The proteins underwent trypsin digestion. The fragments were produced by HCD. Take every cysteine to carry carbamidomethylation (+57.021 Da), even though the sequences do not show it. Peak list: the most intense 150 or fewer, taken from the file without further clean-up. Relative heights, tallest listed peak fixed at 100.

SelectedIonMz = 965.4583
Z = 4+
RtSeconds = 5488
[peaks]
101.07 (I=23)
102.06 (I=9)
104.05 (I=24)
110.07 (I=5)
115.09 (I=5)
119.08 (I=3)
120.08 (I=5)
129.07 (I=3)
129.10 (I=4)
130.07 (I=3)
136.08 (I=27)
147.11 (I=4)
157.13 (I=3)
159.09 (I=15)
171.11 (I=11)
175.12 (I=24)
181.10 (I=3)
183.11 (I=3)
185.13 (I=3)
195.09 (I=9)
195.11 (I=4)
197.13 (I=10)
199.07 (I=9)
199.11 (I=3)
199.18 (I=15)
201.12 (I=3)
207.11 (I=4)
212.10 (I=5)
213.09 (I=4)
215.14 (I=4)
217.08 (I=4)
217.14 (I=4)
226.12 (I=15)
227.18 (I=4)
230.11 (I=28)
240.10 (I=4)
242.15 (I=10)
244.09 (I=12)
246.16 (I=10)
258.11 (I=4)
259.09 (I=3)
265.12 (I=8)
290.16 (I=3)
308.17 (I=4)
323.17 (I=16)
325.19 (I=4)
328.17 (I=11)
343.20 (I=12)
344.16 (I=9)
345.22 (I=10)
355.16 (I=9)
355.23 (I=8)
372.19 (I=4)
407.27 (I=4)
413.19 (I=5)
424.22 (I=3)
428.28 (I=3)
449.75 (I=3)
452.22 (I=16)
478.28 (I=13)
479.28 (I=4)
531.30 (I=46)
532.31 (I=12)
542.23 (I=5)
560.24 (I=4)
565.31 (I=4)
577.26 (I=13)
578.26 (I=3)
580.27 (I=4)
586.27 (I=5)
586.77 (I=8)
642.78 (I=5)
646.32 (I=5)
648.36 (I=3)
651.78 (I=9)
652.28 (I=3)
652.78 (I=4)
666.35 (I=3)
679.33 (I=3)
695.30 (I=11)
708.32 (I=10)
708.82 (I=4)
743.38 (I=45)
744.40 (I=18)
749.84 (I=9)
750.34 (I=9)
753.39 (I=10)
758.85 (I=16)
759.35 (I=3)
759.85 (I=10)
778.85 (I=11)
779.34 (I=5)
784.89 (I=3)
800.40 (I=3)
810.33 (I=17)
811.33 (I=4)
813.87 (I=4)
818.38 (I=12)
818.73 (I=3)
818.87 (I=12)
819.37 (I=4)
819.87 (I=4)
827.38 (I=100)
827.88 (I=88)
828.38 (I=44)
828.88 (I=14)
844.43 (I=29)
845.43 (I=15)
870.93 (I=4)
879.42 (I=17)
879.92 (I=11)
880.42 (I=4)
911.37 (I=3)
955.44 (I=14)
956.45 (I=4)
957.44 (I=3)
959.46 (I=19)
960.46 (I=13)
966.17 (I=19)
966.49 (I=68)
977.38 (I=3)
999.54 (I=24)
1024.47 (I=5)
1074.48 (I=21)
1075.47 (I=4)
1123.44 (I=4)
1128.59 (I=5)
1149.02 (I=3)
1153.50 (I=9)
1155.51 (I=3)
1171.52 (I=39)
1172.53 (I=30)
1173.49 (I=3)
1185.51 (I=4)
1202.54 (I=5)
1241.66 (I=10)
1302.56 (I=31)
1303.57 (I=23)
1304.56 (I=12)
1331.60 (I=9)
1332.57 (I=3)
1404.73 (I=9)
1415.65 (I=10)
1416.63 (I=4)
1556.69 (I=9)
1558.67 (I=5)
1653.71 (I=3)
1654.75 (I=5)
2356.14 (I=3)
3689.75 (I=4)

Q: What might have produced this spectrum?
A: HGIGLSTSSDSEMITQLLAYTPPQEQDDTPDWVAR
ID confidence: 99%
Competing matches: none found

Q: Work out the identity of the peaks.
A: 827.38 y14^2+, 827.88 y14^2+ isotope, 531.30 y4, 743.38 y6, 828.38 y14^2+ 2nd isotope, 1171.52 b12, 1302.56 b13, 1172.53 b12 isotope, 844.43 y7, 230.11 internal-TQ, 136.08 imm Y, 175.12 y1, 104.05 imm M, 1303.57 b13 isotope, 101.07 imm Q, 1074.48 y9, 959.46 y8, 879.42 b17^2+, 323.17 internal-PPQ, 758.85 b15^2+, 452.22 internal-PPQE, 199.18 internal-LL-CO, 226.12 internal-PQ, 845.43 y7 isotope, 159.09 imm W, 828.88 y14^2+ 3rd isotope, 955.44 b10, 577.26 b12-H2O^2+, 478.28 b5, 960.46 y8 isotope, 818.87 y14-H2O^2+ isotope, 532.31 y4 isotope, 244.09 internal-QD, 818.38 y14-H2O^2+, 343.20 internal-ITQ, 171.11 internal-GI, 879.92 b17^2+ isotope, 778.85 y13^2+, 695.30 internal-PPQEQD, 197.13 internal-IT-H2O, 708.32 b14^2+, 246.16 y2, 1415.65 b14, 753.39 b8, 242.15 internal-QL, 345.22 y3, 1556.69 y13, 651.78 b13^2+, 195.09 b2, 1153.50 b12-H2O, 749.84 b15-H2O^2+, 199.07 internal-SE-H2O, 355.16 internal-PQE, 750.34 b15-H2O^2+ isotope, 102.06 imm E, 1331.60 y11, 355.23 internal-QLL, 265.12 internal-YT, 1202.54 y10, 110.07 imm H, 586.27 b12^2+, 1024.47 b11-H2O, 212.10 internal-TQ-H2O, 642.78 b13-H2O^2+, 646.32 y5, 580.27 internal-PPQEQ, 708.82 b14^2+ isotope, 565.31 b6, 652.78 b13^2+ 2nd isotope, 479.28 b5 isotope, 308.17 b3, 819.37 y14-H2O^2+ 2nd isotope, 217.08 internal-SE, 195.11 internal-PP, 227.18 internal-LL, 880.42 b17^2+ 2nd isotope, 240.10 internal-QE-H2O, 956.45 b10 isotope, 325.19 internal-ITQ-H2O, 819.87 y14-H2O^2+ 3rd isotope, 258.11 internal-QE, 213.09 internal-PD, 215.14 internal-IT, 1185.51 y10-NH3, 372.19 y6^2+, 813.87 b16-H2O^2+, 666.35 b7, 201.12 internal-LS, 652.28 b13^2+ isotope, 759.35 b15^2+ isotope, 199.11 internal-TP, 181.10 internal-TP-H2O, 185.13 internal-LA, 290.16 b3-H2O, 183.11 internal-LS-H2O, 157.13 internal-LA-CO

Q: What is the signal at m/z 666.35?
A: m/z 666.35 is b7: the first 7 residues (HGIGLST), charge 1+.

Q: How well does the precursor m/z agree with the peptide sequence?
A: From the calculated m/z, 965.4586, an error of -0.3 ppm follows.